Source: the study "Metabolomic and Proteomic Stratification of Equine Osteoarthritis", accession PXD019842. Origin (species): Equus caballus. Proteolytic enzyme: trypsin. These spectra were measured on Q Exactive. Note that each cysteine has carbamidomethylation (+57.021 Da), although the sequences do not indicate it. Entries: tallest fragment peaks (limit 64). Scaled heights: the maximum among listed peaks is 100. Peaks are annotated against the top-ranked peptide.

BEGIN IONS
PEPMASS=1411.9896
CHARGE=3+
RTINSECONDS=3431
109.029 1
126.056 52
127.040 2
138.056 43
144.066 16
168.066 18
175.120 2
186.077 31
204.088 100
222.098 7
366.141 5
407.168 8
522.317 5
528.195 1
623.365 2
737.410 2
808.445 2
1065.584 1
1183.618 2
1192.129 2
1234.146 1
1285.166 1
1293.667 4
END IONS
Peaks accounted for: HexNAc fragment oxonium = 138.056; HexNAc fragment oxonium = 144.066; HexNAc-2H2O oxonium = 168.066; y1 = 175.120; HexNAc-H2O oxonium = 186.077; HexNAc oxonium = 204.088; HexHexNAc oxonium = 366.141; y4 = 522.317; Hex2HexNAc oxonium = 528.195; y5 = 623.365; y6 = 737.410; y7 = 808.445; y10 = 1065.584; Y0^2 = 1192.129; Y1^2 = 1293.667
Proposed peptide: LGLSFNSISAVDNGSLANTPHLR carrying about 1851 Da of N-glycan of unsettled composition
Conf.: 90%
Competing matches: n/a